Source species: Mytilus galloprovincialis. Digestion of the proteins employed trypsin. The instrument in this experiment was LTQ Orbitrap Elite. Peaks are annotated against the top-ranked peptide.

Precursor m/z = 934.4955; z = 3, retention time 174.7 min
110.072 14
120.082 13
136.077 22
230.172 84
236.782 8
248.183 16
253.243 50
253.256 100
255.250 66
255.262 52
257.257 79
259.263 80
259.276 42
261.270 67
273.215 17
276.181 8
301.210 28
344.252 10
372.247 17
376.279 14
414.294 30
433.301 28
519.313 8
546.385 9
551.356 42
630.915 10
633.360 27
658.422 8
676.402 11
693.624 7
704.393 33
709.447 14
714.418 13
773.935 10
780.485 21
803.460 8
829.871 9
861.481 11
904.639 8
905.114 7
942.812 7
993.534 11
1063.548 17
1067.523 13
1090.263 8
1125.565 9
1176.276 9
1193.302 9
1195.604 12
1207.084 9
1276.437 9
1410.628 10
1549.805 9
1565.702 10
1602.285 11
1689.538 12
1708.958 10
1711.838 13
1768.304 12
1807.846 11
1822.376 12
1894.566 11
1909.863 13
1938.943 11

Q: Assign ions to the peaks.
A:
y1 +K[TMT6plex] 376.279
y2 +G 433.301
y3 +L 546.385
y4 +Y 709.447
y5 +A 780.485
y12^2+ 704.393
b1 +[TMT6plex]-A 301.210
b2 +L 414.294
b3 +H 551.356
b3^2+ 276.181
b4 +Y 714.418
b5 +F 861.481
a1 273.215
imm H 110.072
imm F 120.082
imm Y 136.077
tag ion 230.172

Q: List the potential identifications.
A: [TMT6plex]-ALHYFMMAAESGNANALAYLGK[TMT6plex] 99%